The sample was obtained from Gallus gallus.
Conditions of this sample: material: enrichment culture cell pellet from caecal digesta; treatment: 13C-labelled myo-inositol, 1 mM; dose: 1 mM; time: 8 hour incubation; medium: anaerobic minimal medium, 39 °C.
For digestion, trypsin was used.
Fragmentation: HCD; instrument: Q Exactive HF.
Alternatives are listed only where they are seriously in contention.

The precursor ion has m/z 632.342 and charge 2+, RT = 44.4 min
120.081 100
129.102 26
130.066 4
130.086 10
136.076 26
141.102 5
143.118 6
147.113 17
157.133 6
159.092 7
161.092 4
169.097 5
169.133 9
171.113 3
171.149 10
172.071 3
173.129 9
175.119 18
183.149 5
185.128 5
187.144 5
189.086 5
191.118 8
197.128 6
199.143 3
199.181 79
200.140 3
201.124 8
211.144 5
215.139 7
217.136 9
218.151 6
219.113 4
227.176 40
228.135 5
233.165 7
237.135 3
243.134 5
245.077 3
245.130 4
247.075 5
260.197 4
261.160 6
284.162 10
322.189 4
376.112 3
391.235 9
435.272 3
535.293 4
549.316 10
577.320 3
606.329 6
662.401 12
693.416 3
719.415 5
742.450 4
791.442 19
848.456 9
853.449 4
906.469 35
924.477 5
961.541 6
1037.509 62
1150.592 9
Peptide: LLMDELNLFR (confidence 99%)
Protein's organism: Gallus gallus | Precursor neutral mass: 1262.669 Da
Peak identities:
immonium F 120.081
a2 199.181
y8 1037.509
b2 227.176
y7 906.469
y6 791.442
y1 175.119
y5 662.401
y4 549.316
y9 1150.592
int(LM-28) 217.136
int(EL-28) 215.139
int(LF-28) 233.165
int(LF) 261.160
int(EL) 243.134
int(MD) 247.075
int(LN) 228.135
int(LM) 245.130
y2 322.189
y3 435.272
int(LN-28) 200.140
int(DE) 245.077